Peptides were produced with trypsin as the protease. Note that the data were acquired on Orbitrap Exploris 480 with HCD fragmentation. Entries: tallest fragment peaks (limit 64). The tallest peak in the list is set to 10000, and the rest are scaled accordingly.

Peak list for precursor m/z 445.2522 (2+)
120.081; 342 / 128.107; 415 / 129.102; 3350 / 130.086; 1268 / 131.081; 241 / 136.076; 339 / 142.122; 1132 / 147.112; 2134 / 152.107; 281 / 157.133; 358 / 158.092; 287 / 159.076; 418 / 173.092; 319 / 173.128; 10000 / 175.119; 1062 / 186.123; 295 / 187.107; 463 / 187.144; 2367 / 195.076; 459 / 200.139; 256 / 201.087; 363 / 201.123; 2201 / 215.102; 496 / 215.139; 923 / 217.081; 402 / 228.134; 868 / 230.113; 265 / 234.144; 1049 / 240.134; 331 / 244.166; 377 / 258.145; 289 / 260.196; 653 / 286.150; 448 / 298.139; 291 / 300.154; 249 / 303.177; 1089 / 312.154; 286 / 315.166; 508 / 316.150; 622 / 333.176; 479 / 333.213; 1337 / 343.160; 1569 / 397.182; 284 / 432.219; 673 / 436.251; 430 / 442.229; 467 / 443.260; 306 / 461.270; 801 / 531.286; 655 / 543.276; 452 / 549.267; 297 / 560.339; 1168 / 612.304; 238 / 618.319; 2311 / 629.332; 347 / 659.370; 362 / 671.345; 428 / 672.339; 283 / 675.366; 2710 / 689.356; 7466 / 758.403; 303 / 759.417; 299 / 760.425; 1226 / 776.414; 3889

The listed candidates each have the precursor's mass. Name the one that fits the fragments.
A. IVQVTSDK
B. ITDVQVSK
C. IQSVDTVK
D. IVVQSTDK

Option B. Per candidate, the matched b and y ions number 2 for A, 8 for B, 3 for C and 2 for D.

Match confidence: secure, 99%
Identified fragments: 147.112: y1, 234.144: y2, 333.213: y3, 461.270: y4, 560.339: y5, 675.366: y6, 776.414: y7, 215.139: b2, 129.102: y1-18, 130.086: y1-17, 443.260: y4-18, 758.403: y7-18, 312.154: b3-18, 187.144: a2, 436.251: precursor-18(2+), 298.139: internal-TDV-18, 315.166: internal-QVS, 316.150: internal-TDV, 343.160: internal-DVQ, 442.229: internal-DVQV